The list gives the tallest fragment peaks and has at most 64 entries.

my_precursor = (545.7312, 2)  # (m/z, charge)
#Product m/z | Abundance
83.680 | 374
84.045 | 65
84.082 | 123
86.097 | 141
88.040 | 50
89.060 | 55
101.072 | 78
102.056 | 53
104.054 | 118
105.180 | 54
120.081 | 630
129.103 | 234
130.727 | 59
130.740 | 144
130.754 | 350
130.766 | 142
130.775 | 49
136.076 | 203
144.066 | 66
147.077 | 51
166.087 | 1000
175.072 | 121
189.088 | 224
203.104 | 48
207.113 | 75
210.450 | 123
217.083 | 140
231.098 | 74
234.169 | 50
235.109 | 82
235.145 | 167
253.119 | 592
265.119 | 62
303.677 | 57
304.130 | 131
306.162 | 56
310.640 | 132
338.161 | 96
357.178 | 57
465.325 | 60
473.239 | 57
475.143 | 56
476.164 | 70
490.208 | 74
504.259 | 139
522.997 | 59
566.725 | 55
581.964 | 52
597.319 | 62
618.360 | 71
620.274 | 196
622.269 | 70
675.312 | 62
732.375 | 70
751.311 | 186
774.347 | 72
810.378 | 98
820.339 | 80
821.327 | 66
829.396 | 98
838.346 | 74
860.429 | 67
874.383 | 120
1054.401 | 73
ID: DTKQM[Oxidation]MSSF (secure, 99%)
Chemical formula: C44H71N11O17S2
Mass error: +0.7 ppm
Cleavages seen: 6 of 8
Species: Homo sapiens
Neutral mass: 1089.448 Da
Peak labels:
mz,ion
84.045,imm Q-NH3
84.082,imm K-NH3
88.040,a1
101.072,imm Q
104.054,imm M
120.081,imm F
147.077,internal SS-CO
166.087,y1
175.072,internal SS
189.088,a2
217.083,b2
235.109,y2-H2O
253.119,y2
310.640,b5^2
473.239,b4
620.274,b5
751.311,b6
774.347,b7-CH4SO
810.378,y7-CH4SO
820.339,b7-H2O
821.327,b7-NH3
838.346,b7
874.383,y7

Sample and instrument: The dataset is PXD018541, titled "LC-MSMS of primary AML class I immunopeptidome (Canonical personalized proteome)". Organism of origin: Homo sapiens. The sample: material: xenograft tumor from NSG mouse; clinical group: acute myeloid leukemia; extract: MHC class I peptides. The peptides under study were measured in the absence of a protease digestion step. These spectra were measured on Q Exactive HF.